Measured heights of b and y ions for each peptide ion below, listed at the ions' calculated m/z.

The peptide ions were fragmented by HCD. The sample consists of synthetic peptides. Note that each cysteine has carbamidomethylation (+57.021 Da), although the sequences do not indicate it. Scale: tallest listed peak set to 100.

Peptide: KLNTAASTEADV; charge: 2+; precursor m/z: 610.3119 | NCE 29
118.086 39 y1
233.113 100 y2
242.186 4 b2
300.179 4 b6++
304.150 17 y3
343.695 1 b7++
356.229 7 b3
433.193 4 y4
457.277 6 b4
458.740 12 b9++
494.259 6 b10++
528.314 21 b5
534.241 7 y5
551.772 4 b11++
599.351 44 b6
621.273 4 y6
686.383 24 b7
692.310 2 y7
787.431 30 b8
916.473 59 b9
987.511 48 b10
1102.537 55 b11

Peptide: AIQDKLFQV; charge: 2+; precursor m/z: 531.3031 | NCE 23
118.086 18 y1
185.128 51 b2
246.145 18 y2
313.187 14 b3
439.243 49 y7++
472.764 24 b8++
495.785 8 y8++
556.309 7 b5
634.392 5 y5
669.393 7 b6
749.419 39 y6
816.461 34 b7
877.478 100 y7
944.520 17 b8

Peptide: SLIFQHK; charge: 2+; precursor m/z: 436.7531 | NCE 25
147.113 4 y1
201.123 50 b2
280.153 1 y4++
284.172 18 y2
314.207 9 b3
336.695 44 y5++
393.237 13 y6++
412.230 8 y3
559.299 68 y4
672.383 100 y5
726.393 1 b6
785.467 1 y6

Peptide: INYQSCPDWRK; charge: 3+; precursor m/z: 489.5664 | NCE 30
147.113 24 y1
228.134 38 b2
351.190 19 y5++
391.198 10 b3
431.205 10 y6++
474.721 24 y7++
538.751 29 y8++
604.320 10 y4
620.282 62 y9++
677.304 62 y10++
701.373 100 y5
861.404 29 y6
948.436 95 y7
1076.494 29 y8

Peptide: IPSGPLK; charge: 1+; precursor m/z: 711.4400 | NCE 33
147.113 10 y1
211.144 14 b2
260.197 5 y2
298.176 1 b3
355.198 9 b4
357.250 25 y3
414.271 38 y4
452.250 16 b5
501.303 21 y5
565.334 11 b6
598.356 100 y6

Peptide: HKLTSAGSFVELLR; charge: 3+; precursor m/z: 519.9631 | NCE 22
175.119 8 y1
284.166 1 b5++
288.203 12 y2
315.203 16 y5++
319.685 9 b6++
348.195 5 b7++
388.737 18 y6++
391.711 22 b8++
401.287 23 y3
432.253 8 y7++
460.764 2 y8++
465.246 51 b9++
480.293 2 b4
496.282 2 y9++
514.780 43 b10++
530.330 100 y4
567.325 2 b5
579.301 17 b11++
629.398 88 y5
635.843 6 b12++
638.362 11 b6
692.385 2 b13++
695.383 9 b7
776.466 32 y6
782.416 20 b8
863.499 9 y7
920.520 15 y8
929.484 16 b9
1028.552 2 b10

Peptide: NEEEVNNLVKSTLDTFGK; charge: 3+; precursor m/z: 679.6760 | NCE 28
147.113 3 y1
204.134 6 y2
244.093 35 b2
351.203 5 y3
373.135 12 b3
452.250 9 y4
498.772 10 y9++
502.178 5 b4
548.306 4 y10++
567.277 6 y5
604.848 3 y11++
661.869 5 y12++
718.891 34 y13++
768.425 36 y14++
781.409 5 y7
832.946 48 y15++
868.441 12 y8
897.468 100 y16++
961.989 7 y17++
996.536 12 y9
1095.604 8 y10

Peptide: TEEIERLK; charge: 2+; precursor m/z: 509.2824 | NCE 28
147.113 17 y1
231.098 58 b2
260.197 2 y2
360.140 23 b3
394.237 16 y6++
416.298 9 y3
436.230 2 b7++
458.759 20 y7++
473.224 2 b4
545.341 25 y4
658.425 36 y5
758.368 7 b6
787.467 100 y6
871.452 12 b7
916.510 7 y7

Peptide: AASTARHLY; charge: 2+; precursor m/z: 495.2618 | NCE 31
143.081 87 b2
182.081 27 y1
230.114 18 b3
295.165 39 y2
330.185 3 y5++
331.161 3 b4
348.183 81 b7++
380.709 20 y6++
402.198 2 b5
404.725 71 b8++
424.225 100 y7++
432.224 11 y3
459.743 68 y8++
558.299 23 b6
588.325 12 y4
659.362 34 y5
695.358 88 b7
760.410 35 y6
808.442 6 b8
847.442 99 y7
918.479 11 y8

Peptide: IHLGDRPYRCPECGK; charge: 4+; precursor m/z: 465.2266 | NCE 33
147.113 9 y1
204.134 6 y2
251.150 38 b2
364.165 9 y3
364.234 3 b3
441.541 11 y10+++
493.208 2 y4
498.891 24 y12+++
535.231 2 y8++
536.585 100 y13+++
552.257 2 b13+++
571.265 2 b14+++
582.272 49 y14+++
590.260 5 y5
661.808 6 y10++
747.832 19 y12++
750.291 2 y6
804.375 17 y13++

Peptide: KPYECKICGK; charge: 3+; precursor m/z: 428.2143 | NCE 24
147.113 1 y1
204.134 2 y2
226.155 2 b2
239.128 2 y4++
364.165 8 y3
383.191 13 y6++
447.712 1 y7++
460.239 1 b7++
477.249 10 y4
518.261 4 b4
529.244 11 y8++
568.765 5 b9++
577.770 100 y9++
605.344 2 y5
678.292 3 b5
765.375 2 y6
806.387 1 b6
894.417 4 y7
1057.480 2 y8

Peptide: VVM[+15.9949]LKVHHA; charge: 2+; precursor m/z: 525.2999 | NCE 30
199.144 46 b2
227.114 75 y2
346.180 39 b3
364.173 30 y3
426.231 100 y7++
463.241 24 y4
475.766 69 y8++
480.776 23 b8++
591.336 24 y5
704.420 32 y6
823.486 35 b7
851.456 53 y7
950.524 11 y8

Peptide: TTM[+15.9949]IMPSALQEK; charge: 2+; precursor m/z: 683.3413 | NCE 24
147.113 1 y1
203.103 5 b2
276.155 2 y2
350.138 17 b3
404.214 3 y3
463.222 26 b4
517.298 2 y4
582.294 27 y10++
588.335 2 y5
594.263 18 b5
632.817 5 y11++
675.367 2 y6
772.420 100 y7
903.460 41 y8
1016.544 22 y9
1163.580 8 y10